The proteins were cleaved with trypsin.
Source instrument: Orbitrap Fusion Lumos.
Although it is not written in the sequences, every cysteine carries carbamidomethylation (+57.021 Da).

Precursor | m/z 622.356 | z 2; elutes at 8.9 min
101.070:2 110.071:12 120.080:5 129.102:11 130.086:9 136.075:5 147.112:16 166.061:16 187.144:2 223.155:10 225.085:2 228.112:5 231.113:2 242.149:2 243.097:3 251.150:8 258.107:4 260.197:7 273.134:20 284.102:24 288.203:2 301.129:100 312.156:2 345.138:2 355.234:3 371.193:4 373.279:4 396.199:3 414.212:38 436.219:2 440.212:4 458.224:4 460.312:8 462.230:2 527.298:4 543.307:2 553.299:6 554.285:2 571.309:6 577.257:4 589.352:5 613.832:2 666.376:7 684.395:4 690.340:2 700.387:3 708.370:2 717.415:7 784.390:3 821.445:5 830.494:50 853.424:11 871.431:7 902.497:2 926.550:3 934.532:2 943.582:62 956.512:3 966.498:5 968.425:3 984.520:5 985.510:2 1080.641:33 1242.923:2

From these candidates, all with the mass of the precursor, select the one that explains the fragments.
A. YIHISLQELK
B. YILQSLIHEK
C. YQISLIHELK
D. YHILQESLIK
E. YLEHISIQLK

It's D: YHILQESLIK. Number of matched b and y ions: 8 for A, 2 for B, 4 for C, 16 for D and 4 for E.

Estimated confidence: 99%
Matched peaks:
* 147.112 = y1
* 260.197 = y2
* 373.279 = y3
* 460.312 = y4
* 589.352 = y5
* 717.415 = y6
* 830.494 = y7
* 943.582 = y8
* 1080.641 = y9
* 301.129 = b2
* 414.212 = b3
* 527.298 = b4
* 784.390 = b6
* 871.431 = b7
* 436.219 = b7++
* 984.520 = b8
* 129.102 = y1-H2O
* 130.086 = y1-NH3
* 700.387 = y6-NH3
* 926.550 = y8-NH3
* 396.199 = b3-H2O
* 853.424 = b7-H2O
* 966.498 = b8-H2O
* 273.134 = a2
* 223.155 = int HI-CO
* 242.149 = int LQ
* 251.150 = int HI
* 258.107 = int QE
* 345.138 = int QES
* 355.234 = int ILQ
* 371.193 = int LQE
* 458.224 = int LQES
* 101.070 = imm Q
* 110.071 = imm H
* 136.075 = imm Y